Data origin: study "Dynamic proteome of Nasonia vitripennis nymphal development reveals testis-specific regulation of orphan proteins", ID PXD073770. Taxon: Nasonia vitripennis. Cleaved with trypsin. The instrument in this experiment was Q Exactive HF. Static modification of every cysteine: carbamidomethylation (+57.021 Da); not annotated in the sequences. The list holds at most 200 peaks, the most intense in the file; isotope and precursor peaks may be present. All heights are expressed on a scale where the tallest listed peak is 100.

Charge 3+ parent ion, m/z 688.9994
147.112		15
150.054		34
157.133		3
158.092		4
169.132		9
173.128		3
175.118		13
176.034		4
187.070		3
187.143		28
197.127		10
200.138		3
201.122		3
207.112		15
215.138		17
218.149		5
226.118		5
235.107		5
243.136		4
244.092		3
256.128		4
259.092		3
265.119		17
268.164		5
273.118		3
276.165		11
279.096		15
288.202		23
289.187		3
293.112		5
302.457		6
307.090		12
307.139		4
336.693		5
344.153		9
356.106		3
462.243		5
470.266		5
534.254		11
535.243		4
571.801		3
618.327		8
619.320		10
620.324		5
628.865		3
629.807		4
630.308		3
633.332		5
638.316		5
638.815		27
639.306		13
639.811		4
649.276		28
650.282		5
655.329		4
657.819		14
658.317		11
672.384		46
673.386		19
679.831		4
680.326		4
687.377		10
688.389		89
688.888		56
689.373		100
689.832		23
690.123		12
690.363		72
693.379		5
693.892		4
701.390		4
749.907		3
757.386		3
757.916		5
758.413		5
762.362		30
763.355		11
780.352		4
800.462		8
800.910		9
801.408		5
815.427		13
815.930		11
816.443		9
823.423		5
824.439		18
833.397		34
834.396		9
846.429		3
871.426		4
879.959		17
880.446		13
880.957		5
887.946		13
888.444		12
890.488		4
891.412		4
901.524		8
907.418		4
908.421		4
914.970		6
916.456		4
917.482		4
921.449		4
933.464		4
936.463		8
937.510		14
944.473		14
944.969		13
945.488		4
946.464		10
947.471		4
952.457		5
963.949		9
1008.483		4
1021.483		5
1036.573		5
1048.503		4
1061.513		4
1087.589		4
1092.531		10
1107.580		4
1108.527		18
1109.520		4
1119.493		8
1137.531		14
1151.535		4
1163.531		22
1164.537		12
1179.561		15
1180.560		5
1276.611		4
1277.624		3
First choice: NKNLYENQDLAIDEETR (prob. 99%)
Modified residues: none
Formula: C86H137N25O34
Calculated mass: 2063.9760 Da
Mass error: +0.2 ppm
Share of listed intensity explained: 12%
Precursor neutral mass: 2063.976 Da
Residues the ladder does not order: N1-L4, E6-Q8
Peak identities: y1 = 175.118; y2 = 276.165; y4 = 534.254; y5 = 649.276; y6 = 762.362; y7 = 833.397; y9 = 1061.513; b4 = 470.266; b5 = 633.332; b9 = 1119.493; y1-NH3 = 158.092; b2-NH3 = 226.118; y5 isotope = 650.282; y7 isotope = 834.396